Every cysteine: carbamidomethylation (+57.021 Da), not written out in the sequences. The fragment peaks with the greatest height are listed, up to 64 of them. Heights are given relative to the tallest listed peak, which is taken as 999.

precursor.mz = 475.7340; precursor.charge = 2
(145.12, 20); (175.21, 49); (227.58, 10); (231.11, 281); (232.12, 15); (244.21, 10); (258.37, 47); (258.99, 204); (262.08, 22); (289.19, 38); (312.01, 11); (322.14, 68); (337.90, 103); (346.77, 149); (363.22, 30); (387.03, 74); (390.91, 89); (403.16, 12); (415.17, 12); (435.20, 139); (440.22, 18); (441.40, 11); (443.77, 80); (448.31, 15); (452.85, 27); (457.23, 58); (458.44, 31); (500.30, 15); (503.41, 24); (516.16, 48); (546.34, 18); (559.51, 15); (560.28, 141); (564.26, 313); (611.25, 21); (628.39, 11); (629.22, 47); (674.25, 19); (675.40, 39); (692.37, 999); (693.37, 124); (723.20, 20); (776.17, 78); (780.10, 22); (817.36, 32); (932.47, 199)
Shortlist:
  GSLQ[+0.9840]ELM[+15.9949]R [0.55]
Neutral mass: 949.453 Da
Peak labels:
175.21 y1
322.14 y2
387.03 b4
435.20 y3
516.16 b5
564.26 y4
611.25 b6-18
629.22 b6
675.40 y5-18
776.17 b7

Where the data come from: The sample originates from Nephila pilipes. Recorded for this sample: material: dragline silk. Proteolysis: trypsin. Measured on LTQ Orbitrap. Fragment tolerance: 0.5 m/z.